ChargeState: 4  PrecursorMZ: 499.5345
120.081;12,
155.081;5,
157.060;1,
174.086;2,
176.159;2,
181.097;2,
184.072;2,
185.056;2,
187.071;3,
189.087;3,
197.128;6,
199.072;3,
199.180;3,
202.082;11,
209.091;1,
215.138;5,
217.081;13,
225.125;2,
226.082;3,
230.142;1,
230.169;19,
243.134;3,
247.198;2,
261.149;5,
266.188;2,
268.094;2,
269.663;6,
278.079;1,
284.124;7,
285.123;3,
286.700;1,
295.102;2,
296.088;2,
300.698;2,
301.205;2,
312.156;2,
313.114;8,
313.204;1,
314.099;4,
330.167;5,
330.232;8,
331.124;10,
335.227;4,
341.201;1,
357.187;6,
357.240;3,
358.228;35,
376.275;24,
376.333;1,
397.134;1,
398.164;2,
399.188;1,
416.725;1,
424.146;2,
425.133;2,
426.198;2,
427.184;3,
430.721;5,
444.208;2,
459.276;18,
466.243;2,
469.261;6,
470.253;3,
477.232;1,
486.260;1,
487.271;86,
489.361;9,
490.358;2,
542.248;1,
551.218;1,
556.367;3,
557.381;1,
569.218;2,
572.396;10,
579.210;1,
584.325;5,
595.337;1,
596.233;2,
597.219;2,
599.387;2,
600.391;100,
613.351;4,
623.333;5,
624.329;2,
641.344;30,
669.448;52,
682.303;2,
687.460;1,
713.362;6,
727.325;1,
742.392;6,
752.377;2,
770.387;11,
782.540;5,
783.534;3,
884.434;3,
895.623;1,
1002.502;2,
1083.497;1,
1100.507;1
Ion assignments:
155.081 → internal PG
174.086 → internal NS-CO
181.097 → internal PT[Dehydrated]
184.072 → internal NS-H2O
187.071 → internal GE
189.087 → internal SE-CO
197.128 → internal T[Dehydrated]L
199.072 → internal SE-H2O
202.082 → internal NS
215.138 → internal EI-CO
217.081 → internal SE
225.125 → internal EI-H2O
230.169 → whole tag
243.134 → internal EI
284.124 → internal EPG
286.700 → y3^2+
312.156 → internal SEI-H2O
313.114 → internal ENS-H2O
330.167 → internal SEI
330.232 → a1
331.124 → internal ENS
335.227 → y4^2+
358.228 → b1
376.275 → y1
398.164 → internal PGEN
444.208 → internal NSEI
459.276 → a2
469.261 → b2-H2O
487.271 → b2
489.361 → y2
572.396 → y3
584.325 → b3
613.351 → a4
623.333 → b4-H2O
641.344 → b4
669.448 → y4
742.392 → a5
752.377 → b5-H2O
770.387 → b5
782.540 → y5
884.434 → b6
895.623 → y6
1100.507 → b8
Top candidate: [TMT6plex]-QEPGENSEILPT[Dehydrated]LK[TMT6plex], probability 0.90
Modified residues: a TMT 6/10/11-plex tag on the N-terminus, dehydration on T12 and a TMT 6/10/11-plex tag on K14
Formula: C83[13C]8H149N19[15N]2O28
Theoretical neutral mass: 1994.1090 Da
Precursor mass error: -0.1 ppm
Explained intensity: 65%
Bond coverage: 12 of 13
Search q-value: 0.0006
Taxon: Homo sapiens
Measured neutral mass: 1994.109 Da
Residues the ladder does not order: S7-E8

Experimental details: Species sampled: Homo sapiens. Vitreous lysed with protease and phosphatase inhibitors, acetone-precipitated, trypsin-digested, TMT-labelled, high-pH RP fractionated into 9 fractions, IMAC phosphopeptide enrichment; nanoLC-MS/MS on Orbitrap Exploris 480 with FAIMS, DDA HCD. The digest was prepared with trypsin. Setup: Orbitrap Exploris 480, HCD.